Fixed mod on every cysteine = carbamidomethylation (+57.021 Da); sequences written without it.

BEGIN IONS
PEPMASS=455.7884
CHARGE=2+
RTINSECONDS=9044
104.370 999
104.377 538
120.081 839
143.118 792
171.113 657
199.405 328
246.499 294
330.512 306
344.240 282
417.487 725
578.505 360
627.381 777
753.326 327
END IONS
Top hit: AVLPELIR (high)
Mods: none; Error: -2.7 ppm; Intensity explained: 31%; Protein: KR domain protein (L490_0321, A0ABR4R821); Position in protein: 125-132; Protein's organism: Bordetella bronchiseptica; Observed mass: 909.562 Da
Annotation: [(627.381, "y5"), (171.113, "b2"), (143.118, "a2")]

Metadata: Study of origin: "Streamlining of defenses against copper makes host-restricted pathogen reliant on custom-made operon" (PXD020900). Species: Bordetella bronchiseptica. Conditions of this sample: material: cells; medium: Stainer-Scholte medium. Proteolysis: trypsin. These spectra were measured on Q Exactive.